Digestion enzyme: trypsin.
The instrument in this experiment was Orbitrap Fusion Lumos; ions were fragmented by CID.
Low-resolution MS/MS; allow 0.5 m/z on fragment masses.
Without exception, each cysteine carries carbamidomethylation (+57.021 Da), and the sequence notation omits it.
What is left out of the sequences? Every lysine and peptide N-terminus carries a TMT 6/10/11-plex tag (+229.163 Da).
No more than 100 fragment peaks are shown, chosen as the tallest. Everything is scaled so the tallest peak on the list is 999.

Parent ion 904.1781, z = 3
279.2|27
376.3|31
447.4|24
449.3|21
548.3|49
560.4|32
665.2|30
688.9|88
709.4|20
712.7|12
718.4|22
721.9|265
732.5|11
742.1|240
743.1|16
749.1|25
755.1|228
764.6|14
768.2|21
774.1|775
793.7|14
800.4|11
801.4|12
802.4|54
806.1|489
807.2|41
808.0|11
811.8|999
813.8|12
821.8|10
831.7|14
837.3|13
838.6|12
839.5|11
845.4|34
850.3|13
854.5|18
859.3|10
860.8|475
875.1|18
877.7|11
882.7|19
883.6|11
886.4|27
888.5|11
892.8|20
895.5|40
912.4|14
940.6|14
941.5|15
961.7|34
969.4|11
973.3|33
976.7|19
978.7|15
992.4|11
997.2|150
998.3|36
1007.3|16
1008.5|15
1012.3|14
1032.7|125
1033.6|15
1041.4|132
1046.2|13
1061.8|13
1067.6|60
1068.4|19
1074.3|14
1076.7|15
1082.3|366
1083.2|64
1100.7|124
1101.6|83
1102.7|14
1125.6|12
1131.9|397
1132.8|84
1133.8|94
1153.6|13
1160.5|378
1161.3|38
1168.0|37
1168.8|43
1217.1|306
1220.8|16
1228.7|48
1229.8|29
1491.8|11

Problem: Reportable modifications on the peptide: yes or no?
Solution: None to report.

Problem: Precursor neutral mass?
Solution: The m/z less the proton mass (1.00728), all multiplied by 3, is 2709.512 Da.

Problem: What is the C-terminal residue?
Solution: Leucine or isoleucine, symbol L/I.

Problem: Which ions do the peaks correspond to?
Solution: 279.2 = y2+, 449.3 = y4+, 548.3 = y5+, 718.4 = y7+, 1100.7 = y11+, 1228.7 = y12+, 742.1 = b9++, 806.1 = b10++, 997.2 = b14++, 1032.7 = b15++, 1082.3 = b16++, 1131.9 = b17++, 1160.5 = b18++, 1217.1 = b19++, 845.4 = b11-H2O++, 1101.6 = y11+ iso1, 1229.8 = y12+ iso1

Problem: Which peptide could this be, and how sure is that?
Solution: YNTFGEALKQPDGIAVVGIFL
Est. probability: 0.99
Also possible: none close

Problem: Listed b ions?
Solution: b9, b10, b14, b15, b16, b17, b18 and b19.

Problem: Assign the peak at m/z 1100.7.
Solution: The ion observed at m/z 1100.7 is y11+. It represents the last 11 residues (PDGIAVVGIFL), charge 1+.